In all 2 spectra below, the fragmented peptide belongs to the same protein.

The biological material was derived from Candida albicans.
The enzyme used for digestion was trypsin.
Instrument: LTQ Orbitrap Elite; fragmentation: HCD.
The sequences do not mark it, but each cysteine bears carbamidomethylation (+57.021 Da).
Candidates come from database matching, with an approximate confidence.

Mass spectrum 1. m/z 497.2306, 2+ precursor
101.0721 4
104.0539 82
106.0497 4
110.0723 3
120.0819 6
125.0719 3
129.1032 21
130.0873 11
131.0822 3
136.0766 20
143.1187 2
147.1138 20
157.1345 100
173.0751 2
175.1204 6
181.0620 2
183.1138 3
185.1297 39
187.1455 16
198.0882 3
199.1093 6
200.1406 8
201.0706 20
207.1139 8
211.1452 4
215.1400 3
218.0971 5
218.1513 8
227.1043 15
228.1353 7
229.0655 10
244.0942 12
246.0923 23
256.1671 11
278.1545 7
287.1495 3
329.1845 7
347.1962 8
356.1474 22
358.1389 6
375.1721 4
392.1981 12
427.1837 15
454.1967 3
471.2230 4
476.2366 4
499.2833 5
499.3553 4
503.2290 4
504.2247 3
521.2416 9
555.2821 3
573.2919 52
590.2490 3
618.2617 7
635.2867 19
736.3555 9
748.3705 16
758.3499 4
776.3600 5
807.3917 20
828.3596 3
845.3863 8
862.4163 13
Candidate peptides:
1. MNLNENMK | 99%
Explained peaks:
immonium M: 104.0539
y(1)-H2O: 129.1032
y(1)-NH3: 130.0873
y(1): 147.1138
a(2): 218.0971
b(2)-NH3: 229.0655
b(2): 246.0923
y(2): 278.1545
NEN internal: 358.1389
y(3)-NH3: 375.1721
y(3): 392.1981
NLNE internal: 471.2230
y(4)-H2O: 503.2290
y(4): 521.2416
y(5)-NH3: 618.2617
y(5): 635.2867
y(6): 748.3705
y(7)-NH3: 845.3863
y(7): 862.4163

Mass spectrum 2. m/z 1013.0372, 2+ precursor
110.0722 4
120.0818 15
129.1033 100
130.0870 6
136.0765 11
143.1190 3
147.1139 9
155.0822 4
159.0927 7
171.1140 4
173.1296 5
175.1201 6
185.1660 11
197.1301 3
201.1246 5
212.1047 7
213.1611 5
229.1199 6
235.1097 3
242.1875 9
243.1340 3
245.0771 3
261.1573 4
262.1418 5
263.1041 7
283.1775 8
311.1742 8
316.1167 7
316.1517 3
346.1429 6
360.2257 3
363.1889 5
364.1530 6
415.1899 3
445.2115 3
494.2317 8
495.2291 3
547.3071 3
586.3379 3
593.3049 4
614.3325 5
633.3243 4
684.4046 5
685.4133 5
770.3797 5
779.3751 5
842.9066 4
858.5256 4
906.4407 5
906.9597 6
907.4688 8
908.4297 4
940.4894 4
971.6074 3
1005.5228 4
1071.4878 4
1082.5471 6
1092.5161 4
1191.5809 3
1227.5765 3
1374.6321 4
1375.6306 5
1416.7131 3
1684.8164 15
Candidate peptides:
1. VLKPGGVFGVYEWVMTDK | 99%
Explained peaks:
immonium F: 120.0818
y(1)-H2O: 129.1033
y(1)-NH3: 130.0870
immonium Y: 136.0765
y(1): 147.1139
immonium W: 159.0927
a(2): 185.1660
PGG internal: 212.1047
b(2): 213.1611
y(2): 262.1418
KPG internal: 283.1775
PGGV internal: 311.1742
y(3): 363.1889
y(4): 494.2317
y(5): 593.3049
y(6): 779.3751
y(15)^2: 842.9066
y(16)^2: 906.9597
y(16)^2+i: 907.4688
y(7): 908.4297
y(8): 1071.4878
y(10): 1227.5765
y(15): 1684.8164
Probably mixed in: FDTVDEAVELANDSDYGLAAGIHSADVNK/3 at m/z 1012.81, with y(2) 261.1573, b(2) 263.1041, y(3) 360.2257, b(3) 364.1530, y(6) 633.3243, y(7) 770.3797, y(9) 940.4894

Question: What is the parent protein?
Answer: Sterol 24-C-methyltransferase (ERG6, O74198).

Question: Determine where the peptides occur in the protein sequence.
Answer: MNLNENMK (118-125), VLKPGGVFGVYEWVMTDK (216-233).

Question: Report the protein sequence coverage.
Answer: Together they cover 26 out of 376 residues (7%).